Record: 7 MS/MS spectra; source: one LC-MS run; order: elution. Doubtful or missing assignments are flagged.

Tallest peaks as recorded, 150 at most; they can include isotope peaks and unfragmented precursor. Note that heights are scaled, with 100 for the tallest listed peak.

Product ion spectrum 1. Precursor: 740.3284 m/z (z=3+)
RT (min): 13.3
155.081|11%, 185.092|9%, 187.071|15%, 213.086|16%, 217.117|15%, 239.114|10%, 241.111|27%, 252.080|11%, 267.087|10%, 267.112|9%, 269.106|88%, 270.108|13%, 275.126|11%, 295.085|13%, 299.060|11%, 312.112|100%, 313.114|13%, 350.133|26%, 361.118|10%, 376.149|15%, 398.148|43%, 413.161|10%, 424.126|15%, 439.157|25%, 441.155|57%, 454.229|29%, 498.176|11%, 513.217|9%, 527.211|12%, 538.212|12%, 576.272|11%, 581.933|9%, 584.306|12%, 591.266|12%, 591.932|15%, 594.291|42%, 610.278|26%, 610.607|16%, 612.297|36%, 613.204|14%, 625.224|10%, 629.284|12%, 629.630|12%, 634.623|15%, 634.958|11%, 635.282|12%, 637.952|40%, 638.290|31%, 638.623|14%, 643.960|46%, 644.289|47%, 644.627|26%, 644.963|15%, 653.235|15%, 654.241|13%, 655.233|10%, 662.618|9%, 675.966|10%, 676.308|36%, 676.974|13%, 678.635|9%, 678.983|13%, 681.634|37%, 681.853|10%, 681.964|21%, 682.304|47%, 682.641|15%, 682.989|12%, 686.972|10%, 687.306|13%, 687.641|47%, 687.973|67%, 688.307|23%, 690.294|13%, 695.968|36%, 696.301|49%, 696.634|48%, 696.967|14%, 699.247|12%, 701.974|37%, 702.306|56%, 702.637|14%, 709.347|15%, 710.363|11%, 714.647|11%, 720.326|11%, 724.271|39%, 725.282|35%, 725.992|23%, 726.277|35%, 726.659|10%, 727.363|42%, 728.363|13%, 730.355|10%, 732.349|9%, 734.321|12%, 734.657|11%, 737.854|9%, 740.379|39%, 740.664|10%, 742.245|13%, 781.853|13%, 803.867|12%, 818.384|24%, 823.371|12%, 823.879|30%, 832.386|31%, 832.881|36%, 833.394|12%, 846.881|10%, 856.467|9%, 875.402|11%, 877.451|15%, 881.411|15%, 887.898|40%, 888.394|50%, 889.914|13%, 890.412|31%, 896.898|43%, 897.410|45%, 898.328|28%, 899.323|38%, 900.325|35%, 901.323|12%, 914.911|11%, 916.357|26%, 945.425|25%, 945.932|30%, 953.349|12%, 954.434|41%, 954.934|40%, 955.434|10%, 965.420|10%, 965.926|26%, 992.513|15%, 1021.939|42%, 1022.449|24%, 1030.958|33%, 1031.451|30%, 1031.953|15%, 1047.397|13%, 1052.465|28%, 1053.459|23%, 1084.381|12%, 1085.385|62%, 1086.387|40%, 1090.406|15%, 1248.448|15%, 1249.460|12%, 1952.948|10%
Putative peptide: [Carbamyl]-MHEGDEGPGHHHKPGLGEGTP
Match confidence: 0.85
Not ruled out: something else (0.15)
Neutral mass: 2217.963 Da
Order taken from the database: M1-H2, G7-G9, H12-K13, P14-G19
Fragment annotation: y2+ at 217.117; b2+ at 312.112; b2+ iso1 at 313.114; a3+ at 413.161; int HEGD at 439.157; b3+ at 441.155; int PGLGE at 454.229; b4+ at 498.176; y7-H2O+ at 612.297; b5+ at 613.204; y8-H2O+ at 709.347; y8+ at 727.363; y8+ iso1 at 728.363; y15-H2O++ at 730.355; precursor-H2O+++ at 734.321; precursor-H2O+++ iso1 at 734.657; b6+ at 742.245; y18++ at 889.914; y19-H2O++ at 945.425; y19-H2O++ iso1 at 945.932; b9+ at 953.349; y19++ at 954.434; y19++ iso1 at 954.934; y19++ iso2 at 955.434; y10+ at 992.513; b20++ at 1052.465; b10+ at 1090.406

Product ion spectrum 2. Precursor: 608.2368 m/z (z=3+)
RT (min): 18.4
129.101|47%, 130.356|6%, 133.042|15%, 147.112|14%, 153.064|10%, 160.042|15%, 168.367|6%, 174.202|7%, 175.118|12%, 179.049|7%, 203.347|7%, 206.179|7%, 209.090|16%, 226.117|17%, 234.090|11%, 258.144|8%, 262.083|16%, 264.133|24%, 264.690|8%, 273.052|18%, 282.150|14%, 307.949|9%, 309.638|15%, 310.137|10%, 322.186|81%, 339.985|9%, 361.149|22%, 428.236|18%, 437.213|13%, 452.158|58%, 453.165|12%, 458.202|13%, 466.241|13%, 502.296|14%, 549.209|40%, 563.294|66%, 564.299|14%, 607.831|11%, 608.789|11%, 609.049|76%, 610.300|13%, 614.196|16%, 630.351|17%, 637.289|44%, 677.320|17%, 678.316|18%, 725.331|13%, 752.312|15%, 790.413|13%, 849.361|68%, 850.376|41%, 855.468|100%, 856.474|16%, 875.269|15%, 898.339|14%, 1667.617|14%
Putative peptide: TC[Carbamidomethyl]SNHDC[Carbamidomethyl]PPDAEDFR as its M+2 isotope
Match confidence: 0.99
Neutral mass: 1821.689 Da (M+2 peak)
Order taken from the database: T1-C2, S3-C7, A11-E12
Fragment annotation: imm(C(cam)) at 133.042; y1+ at 175.118; a2+ at 234.090; b2+ at 262.083; int PPD at 310.137; y2+ at 322.186; y3+ at 437.213; y5+ at 637.289; y6+ at 752.312; y7+ at 849.361; b7+ at 875.269

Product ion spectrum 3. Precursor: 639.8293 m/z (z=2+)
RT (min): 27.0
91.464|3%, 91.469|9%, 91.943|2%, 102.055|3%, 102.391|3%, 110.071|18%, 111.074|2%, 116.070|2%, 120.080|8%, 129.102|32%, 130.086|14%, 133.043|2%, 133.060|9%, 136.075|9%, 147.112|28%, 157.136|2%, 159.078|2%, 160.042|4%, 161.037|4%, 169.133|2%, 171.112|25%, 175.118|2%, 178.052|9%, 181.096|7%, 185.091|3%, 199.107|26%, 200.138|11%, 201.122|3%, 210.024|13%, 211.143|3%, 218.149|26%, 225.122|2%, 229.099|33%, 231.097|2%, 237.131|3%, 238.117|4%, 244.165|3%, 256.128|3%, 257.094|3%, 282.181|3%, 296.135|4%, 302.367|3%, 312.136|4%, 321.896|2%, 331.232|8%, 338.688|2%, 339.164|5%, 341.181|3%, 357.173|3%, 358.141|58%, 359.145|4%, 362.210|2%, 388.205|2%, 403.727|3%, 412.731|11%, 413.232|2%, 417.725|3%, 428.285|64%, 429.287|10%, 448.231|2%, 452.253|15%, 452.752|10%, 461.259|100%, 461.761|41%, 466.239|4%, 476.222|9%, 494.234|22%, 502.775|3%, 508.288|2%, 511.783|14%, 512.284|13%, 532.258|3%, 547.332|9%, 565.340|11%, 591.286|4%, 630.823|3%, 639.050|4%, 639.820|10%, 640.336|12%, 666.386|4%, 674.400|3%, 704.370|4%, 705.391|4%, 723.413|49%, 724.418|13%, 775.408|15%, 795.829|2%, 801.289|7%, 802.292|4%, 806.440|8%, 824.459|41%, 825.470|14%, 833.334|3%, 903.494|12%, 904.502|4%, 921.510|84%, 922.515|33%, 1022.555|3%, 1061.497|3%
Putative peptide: C[Pyro-carbamidomethyl]ITPTGTHPLAK
Match confidence: 0.75
Not ruled out: something else (0.25)
Neutral mass: 1277.644 Da
Fragment annotation: imm(H) at 110.071; imm(H) iso1 at 111.074; y1-H2O+ at 129.102; y1-NH3+ at 130.086; y1+ at 147.112; int TP-CO at 171.112; int TP-H2O at 181.096; int TP at 199.107; y2-H2O+ at 200.138; y2-NH3+ at 201.122; int PL at 211.143; y2+ at 218.149; a2+ at 229.099; int PTG-H2O at 238.117; int PTG at 256.128; b2+ at 257.094; int PLA at 282.181; int GTH at 296.135; y3+ at 331.232; int TPTG at 357.173; b3+ at 358.141; b3+ iso1 at 359.145; y7++ at 362.210; y8-H2O++ at 403.727; y8++ at 412.731; y8++ iso1 at 413.232; y4+ at 428.285; y4+ iso1 at 429.287; y9-H2O++ at 452.253; y9-H2O++ iso1 at 452.752; y9++ at 461.259; y9++ iso1 at 461.761; int PTGTH at 494.234; y10-H2O++ at 502.775; y10++ at 511.783; y10++ iso1 at 512.284; y5+ at 565.340; int PTGTHP at 591.286; precursor-H2O++ at 630.823; y6+ at 666.386; y7+ at 723.413; y7+ iso1 at 724.418; y8-H2O+ at 806.440; y8+ at 824.459; y9-H2O+ at 903.494; y9-H2O+ iso1 at 904.502; y9+ at 921.510; y9+ iso1 at 922.515; y10+ at 1022.555; b10+ at 1061.497

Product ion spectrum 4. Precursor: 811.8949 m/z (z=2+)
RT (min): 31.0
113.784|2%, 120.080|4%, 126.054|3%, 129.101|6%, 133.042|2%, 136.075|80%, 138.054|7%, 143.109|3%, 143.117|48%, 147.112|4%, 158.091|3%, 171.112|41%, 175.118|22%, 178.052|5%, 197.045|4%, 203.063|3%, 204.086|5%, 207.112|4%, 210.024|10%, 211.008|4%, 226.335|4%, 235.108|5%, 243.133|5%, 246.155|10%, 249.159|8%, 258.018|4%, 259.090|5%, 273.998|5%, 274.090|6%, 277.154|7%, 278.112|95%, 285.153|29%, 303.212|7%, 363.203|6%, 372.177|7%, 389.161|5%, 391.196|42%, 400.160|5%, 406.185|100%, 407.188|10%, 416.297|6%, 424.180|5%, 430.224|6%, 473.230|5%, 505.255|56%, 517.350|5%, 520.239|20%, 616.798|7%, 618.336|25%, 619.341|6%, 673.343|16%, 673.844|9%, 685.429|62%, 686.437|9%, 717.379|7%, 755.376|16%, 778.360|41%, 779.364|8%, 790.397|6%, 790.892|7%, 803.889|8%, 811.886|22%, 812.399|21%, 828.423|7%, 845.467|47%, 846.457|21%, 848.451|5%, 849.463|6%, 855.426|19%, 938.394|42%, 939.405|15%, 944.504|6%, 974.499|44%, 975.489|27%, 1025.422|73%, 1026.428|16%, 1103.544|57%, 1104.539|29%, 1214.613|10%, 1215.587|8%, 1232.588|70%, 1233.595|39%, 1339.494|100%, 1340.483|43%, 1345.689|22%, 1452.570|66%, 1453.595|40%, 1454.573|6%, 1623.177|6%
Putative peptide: [Carbamyl]-AYLEEEC[Carbamidomethyl]PATLRK
Match confidence: 0.80
Not ruled out: something else (0.20)
Neutral mass: 1621.775 Da
Fragment annotation: y1-H2O+ at 129.101; imm(C(cam)) at 133.042; imm(Y) at 136.075; y1+ at 147.112; b2+ at 278.112; y2+ at 303.212; a3+ at 363.203; int LEE at 372.177; b3+ at 391.196; y3+ at 416.297; y4+ at 517.350; b4+ at 520.239; y10++ at 616.798; y11++ at 673.343; y11++ iso1 at 673.844; y6+ at 685.429; y6+ iso1 at 686.437; y7-NH3+ at 828.423; y7+ at 845.467; y8+ at 974.499; y9+ at 1103.544; y9+ iso1 at 1104.539; y10+ at 1232.588; y10+ iso1 at 1233.595; y11+ at 1345.689

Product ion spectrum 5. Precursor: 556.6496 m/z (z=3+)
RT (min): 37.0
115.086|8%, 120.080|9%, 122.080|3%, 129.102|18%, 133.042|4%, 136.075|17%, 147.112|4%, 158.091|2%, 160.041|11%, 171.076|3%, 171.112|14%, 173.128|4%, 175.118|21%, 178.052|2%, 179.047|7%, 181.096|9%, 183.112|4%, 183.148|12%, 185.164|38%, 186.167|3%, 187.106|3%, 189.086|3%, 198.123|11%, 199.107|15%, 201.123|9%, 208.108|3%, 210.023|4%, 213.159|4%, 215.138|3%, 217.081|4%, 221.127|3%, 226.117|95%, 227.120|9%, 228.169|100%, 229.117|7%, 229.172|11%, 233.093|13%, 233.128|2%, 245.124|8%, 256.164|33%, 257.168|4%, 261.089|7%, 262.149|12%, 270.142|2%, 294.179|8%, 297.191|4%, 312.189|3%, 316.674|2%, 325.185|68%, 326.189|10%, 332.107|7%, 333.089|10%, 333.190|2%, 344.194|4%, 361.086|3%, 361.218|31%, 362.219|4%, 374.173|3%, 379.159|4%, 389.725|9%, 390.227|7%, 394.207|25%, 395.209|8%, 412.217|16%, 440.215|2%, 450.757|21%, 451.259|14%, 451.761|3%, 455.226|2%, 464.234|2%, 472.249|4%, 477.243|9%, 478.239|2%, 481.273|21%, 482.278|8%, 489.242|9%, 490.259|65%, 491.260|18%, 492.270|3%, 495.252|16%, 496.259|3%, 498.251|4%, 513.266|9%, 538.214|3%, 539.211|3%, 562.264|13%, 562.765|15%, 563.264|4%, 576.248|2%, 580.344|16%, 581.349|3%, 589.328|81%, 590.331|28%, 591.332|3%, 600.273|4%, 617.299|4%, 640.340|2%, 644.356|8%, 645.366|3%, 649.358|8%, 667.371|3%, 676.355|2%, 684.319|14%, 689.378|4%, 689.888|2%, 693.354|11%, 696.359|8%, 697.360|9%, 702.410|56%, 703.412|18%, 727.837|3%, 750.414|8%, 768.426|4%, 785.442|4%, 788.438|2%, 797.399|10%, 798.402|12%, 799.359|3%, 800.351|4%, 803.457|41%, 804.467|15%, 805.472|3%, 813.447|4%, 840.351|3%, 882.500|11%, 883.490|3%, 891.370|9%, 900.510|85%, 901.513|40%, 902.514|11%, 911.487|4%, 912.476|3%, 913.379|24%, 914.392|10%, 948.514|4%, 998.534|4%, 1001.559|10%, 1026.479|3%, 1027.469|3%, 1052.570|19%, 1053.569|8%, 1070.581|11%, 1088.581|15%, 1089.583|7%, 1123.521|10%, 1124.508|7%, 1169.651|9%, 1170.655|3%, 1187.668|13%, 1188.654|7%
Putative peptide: K[Formyl]VPQVSTPTLVEVSR
Match confidence: 0.35
Not ruled out: [Formyl]-KVPQVSTPTLVEVSR (0.25); something else (0.40)
The doubt is over which residue is modified.
Neutral mass: 1666.927 Da
Fragment annotation (best match): a1+ at 129.102; y1-NH3+ at 158.091; int ST-H2O at 171.076; int TP-CO at 171.112; y1+ at 175.118; int TP-H2O at 181.096; int LV-CO at 185.164; int LV-CO iso1 at 186.167; int VS at 187.106; int ST at 189.086; int PQ-CO at 198.123; int TP at 199.107; int VE-CO at 201.123; int LV at 213.159; int TL at 215.138; int PQ at 226.117; int PQ iso1 at 227.120; a2+ at 228.169; int VE at 229.117; a2+ iso1 at 229.172; y2-NH3+ at 245.124; b2+ at 256.164; b2+ iso1 at 257.168; y2+ at 262.149; int PTL-H2O at 294.179; int PTL at 312.189; b6-H2O++ at 325.185; y3-NH3+ at 344.194; y3+ at 361.218; y3+ iso1 at 362.219; int PQVS at 412.217; y8++ at 450.757; y8++ iso1 at 451.259; y8++ iso2 at 451.761; y4-H2O+ at 472.249; b4+ at 481.273; b4+ iso1 at 482.278; y4+ at 490.259; y4+ iso1 at 491.260; int PQVST at 513.266; b5+ at 580.344; b5+ iso1 at 581.349; y5+ at 589.328; y5+ iso1 at 590.331; y5+ iso2 at 591.332; b6-H2O+ at 649.358; b6+ at 667.371; y6+ at 702.410; y6+ iso1 at 703.412; b7-H2O+ at 750.414; b7+ at 768.426; y7-H2O+ at 785.442; y7+ at 803.457; y7+ iso1 at 804.467; y7+ iso2 at 805.472; y8-H2O+ at 882.500; y8-NH3+ at 883.490; y8+ at 900.510; y8+ iso1 at 901.513; y8+ iso2 at 902.514; b9-H2O+ at 948.514; y9+ at 1001.559; y10-H2O+ at 1070.581; y10+ at 1088.581; y10+ iso1 at 1089.583; y11-H2O+ at 1169.651; y11-H2O+ iso1 at 1170.655; y11+ at 1187.668

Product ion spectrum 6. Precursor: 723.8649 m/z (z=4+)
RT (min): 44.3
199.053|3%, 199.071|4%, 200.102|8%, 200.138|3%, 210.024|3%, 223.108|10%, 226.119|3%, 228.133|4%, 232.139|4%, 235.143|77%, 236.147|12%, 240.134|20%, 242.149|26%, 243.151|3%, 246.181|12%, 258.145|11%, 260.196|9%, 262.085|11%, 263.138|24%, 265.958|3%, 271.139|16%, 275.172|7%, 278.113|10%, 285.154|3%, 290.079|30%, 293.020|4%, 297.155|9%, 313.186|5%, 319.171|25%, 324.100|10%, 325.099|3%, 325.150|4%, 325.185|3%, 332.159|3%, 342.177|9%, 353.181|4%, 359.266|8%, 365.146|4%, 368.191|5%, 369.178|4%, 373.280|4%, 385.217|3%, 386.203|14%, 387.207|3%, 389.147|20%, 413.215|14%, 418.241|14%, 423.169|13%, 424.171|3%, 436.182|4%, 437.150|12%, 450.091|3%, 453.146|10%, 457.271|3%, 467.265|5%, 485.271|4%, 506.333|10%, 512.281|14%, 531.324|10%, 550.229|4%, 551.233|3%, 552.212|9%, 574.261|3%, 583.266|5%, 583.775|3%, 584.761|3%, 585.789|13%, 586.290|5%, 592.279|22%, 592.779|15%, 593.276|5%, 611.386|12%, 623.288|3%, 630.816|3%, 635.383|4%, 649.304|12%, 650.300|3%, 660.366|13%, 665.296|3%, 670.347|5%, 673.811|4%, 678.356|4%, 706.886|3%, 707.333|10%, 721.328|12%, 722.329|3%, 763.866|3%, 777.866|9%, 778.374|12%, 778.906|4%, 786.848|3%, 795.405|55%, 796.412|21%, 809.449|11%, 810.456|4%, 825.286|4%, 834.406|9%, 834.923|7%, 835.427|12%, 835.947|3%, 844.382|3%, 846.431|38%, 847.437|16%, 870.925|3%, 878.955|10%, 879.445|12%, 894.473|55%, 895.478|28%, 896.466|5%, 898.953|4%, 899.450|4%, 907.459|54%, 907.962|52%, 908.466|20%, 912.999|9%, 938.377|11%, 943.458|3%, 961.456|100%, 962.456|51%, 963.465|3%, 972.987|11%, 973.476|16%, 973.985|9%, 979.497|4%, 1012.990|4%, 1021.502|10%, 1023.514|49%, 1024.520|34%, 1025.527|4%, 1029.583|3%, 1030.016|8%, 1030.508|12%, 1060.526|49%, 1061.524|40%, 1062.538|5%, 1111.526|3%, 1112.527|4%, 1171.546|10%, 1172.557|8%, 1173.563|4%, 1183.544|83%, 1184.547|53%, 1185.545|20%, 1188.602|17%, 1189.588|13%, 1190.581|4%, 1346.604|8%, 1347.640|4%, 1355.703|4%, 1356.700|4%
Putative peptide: AAQAAVASYNMGSNSIYYFRDTHIIK as its M+1 isotope
Match confidence: 0.85
Not ruled out: something else (0.15)
Neutral mass: 2891.430 Da (M+1 peak)
Order taken from the database: A1-Q3, A7-S8, N14-I16, F19-D21, T22-H23, I25-K26
Fragment annotation: y2+ at 260.196; b3+ at 271.139; b4-NH3+ at 325.150; b4+ at 342.177; y3+ at 373.280; a5+ at 385.217; b5+ at 413.215; b6+ at 512.281; y5+ at 611.386; b8+ at 670.347; y10++ at 678.356; y13++ at 835.427; y14++ at 878.955; y15-NH3++ at 898.953; y15-NH3++ iso1 at 899.450; y15++ at 907.459; y15++ iso1 at 907.962; y15++ iso2 at 908.466; y16++ at 972.987; y17-NH3++ at 1021.502; y8+ at 1029.583; y17++ at 1030.016; y18++ at 1111.526; y10+ at 1355.703; y10+ iso1 at 1356.700

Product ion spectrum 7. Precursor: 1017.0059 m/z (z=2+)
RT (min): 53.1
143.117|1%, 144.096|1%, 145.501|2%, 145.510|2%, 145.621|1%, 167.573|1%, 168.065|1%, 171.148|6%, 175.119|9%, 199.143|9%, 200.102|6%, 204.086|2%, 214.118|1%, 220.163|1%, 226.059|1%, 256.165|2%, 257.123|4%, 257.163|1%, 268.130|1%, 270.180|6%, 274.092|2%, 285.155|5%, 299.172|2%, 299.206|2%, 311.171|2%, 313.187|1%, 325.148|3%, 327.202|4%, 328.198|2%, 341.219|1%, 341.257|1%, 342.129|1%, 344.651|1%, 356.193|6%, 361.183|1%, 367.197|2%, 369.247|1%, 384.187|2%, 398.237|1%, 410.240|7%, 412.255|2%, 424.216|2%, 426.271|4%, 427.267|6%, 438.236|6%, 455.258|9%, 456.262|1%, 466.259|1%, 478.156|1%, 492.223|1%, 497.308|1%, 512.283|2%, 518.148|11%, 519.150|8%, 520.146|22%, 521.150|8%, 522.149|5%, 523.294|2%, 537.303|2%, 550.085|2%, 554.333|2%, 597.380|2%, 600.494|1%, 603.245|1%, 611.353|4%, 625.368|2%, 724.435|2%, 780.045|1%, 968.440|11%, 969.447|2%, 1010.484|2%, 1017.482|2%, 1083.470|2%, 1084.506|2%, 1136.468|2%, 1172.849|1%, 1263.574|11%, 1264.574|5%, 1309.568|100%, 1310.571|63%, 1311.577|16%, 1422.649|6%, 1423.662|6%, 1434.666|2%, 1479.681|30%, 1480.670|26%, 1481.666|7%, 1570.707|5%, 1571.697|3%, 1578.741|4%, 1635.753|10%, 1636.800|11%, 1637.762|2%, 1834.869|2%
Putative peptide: VVAQGVGIPEDSIFT[Formyl]MADR
Match confidence: 0.45
Not ruled out: VVAQGVGIPEDS[Formyl]IFTMADR (0.40)
The doubt is over which residue is modified.
Neutral mass: 2031.997 Da
Fragment annotation (best match): a2+ at 171.148; y1+ at 175.119; b2+ at 199.143; int AQ at 200.102; int GVG at 214.118; int AQG at 257.123; b3+ at 270.180; int QGV at 285.155; int VAQ at 299.172; int GVGI at 327.202; int PED at 342.129; int VAQG at 356.193; y3+ at 361.183; b4+ at 398.237; a5+ at 427.267; b5-NH3+ at 438.236; b5+ at 455.258; b5+ iso1 at 456.262; y4+ at 492.223; b6-NH3+ at 537.303; b6+ at 554.333; y5-H2O+ at 603.245; b7+ at 611.353; b8+ at 724.435; y8+ at 968.440; y8+ iso1 at 969.447; y9+ at 1083.470; y11+ at 1309.568; y11+ iso1 at 1310.571; y11+ iso2 at 1311.577; y12+ at 1422.649; y12+ iso1 at 1423.662; y13+ at 1479.681; y14+ at 1578.741; y15+ at 1635.753; y17+ at 1834.869

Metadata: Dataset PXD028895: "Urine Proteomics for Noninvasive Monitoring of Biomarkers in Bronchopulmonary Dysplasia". Taxonomy: Homo sapiens. Sample details: material: urine; time: within 72 hours of birth; extract: MStern Blotting tryptic digest. The proteins underwent trypsin digestion. MS2 spectra: HCD, acquired on Q Exactive.